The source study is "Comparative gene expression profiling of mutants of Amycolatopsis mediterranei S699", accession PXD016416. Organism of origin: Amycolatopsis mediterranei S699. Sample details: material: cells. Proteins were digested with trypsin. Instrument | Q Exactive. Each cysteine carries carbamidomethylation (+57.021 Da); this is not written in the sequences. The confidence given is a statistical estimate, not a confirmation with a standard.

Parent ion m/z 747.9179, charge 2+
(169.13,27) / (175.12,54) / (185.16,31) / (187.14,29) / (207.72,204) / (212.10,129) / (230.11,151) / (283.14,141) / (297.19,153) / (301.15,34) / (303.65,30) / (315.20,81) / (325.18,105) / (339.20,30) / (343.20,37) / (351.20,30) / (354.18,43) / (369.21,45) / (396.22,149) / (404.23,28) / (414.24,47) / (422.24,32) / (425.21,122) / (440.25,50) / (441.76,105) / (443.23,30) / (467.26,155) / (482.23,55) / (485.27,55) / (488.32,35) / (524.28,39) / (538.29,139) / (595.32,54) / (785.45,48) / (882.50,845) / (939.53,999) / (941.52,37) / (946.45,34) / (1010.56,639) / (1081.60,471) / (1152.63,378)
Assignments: y1+ at 175.12, b3-H2O+ at 212.10, b3+ at 230.11, a4+ at 315.20, b4-H2O+ at 325.18, b4+ at 343.20, b5-H2O+ at 396.22, b5+ at 414.24, y8++ at 441.76, b6-H2O+ at 467.26, b6+ at 485.27, y4+ at 488.32, b7-H2O+ at 538.29, b8-H2O+ at 595.32, y7+ at 785.45, y8+ at 882.50, y9+ at 939.53, y10+ at 1010.56, y11+ at 1081.60, y12+ at 1152.63
Peptide matches:
* AGTIAAAGPPAEVLTR 0.99
Molecular formula: C65H111N19O21 | Error: +0.7 ppm | Share of listed intensity explained: 79% | Backbone bonds with an ion: 9 of 15 | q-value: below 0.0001 | Protein match: Iron ABC transporter ATPase (RAM_33510, A0A9R0P2R4) | Protein positions: 210-225 | Organism: Amycolatopsis mediterranei | Measured neutral mass: 1493.821 Da | Order taken from the database: A1-T3, P10-E12, V13-T15